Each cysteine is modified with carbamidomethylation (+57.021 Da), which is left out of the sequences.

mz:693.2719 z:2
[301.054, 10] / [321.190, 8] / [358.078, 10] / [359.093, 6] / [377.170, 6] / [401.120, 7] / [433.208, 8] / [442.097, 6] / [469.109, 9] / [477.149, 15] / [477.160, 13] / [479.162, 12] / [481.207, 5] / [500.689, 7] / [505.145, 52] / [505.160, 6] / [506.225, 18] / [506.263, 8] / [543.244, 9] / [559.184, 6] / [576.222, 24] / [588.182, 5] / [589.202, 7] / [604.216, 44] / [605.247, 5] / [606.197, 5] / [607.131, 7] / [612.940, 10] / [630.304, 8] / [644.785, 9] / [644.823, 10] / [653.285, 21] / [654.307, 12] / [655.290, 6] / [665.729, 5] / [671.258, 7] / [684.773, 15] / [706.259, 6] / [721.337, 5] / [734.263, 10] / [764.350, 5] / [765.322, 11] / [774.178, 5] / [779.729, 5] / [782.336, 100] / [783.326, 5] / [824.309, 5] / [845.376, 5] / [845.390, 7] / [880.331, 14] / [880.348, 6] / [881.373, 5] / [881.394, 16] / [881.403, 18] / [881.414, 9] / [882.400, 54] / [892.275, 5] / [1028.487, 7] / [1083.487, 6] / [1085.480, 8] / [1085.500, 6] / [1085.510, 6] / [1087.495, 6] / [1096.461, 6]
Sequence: GY[Phospho]GFVEFEDSR
How sure: confident, 98%
Modified residues: phosphorylation on Y2; Monoisotopic mass: 1384.5337 Da; Error: -3.2 ppm; Matched intensity: 49%; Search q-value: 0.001; Order taken from the database: G1-Y2, E8-R11
Annotation:
  506.225 y4
  653.285 y5
  782.336 y6
  881.403 y7
  1028.487 y8
  1085.480 y9
  543.244 y9++
  301.054 b2
  358.078 b3
  505.145 b4
  604.216 b5
  880.331 b7
  477.149 a4
  576.222 a5
  684.773 p-NH3++
  433.208 int. GFVE

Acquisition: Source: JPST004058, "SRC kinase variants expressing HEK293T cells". The biological material was derived from Homo sapiens. Experimental condition: strain: HEK293T; material: cell lysate; extract: TiO2 phosphopeptide enrichment. Protease: trypsin.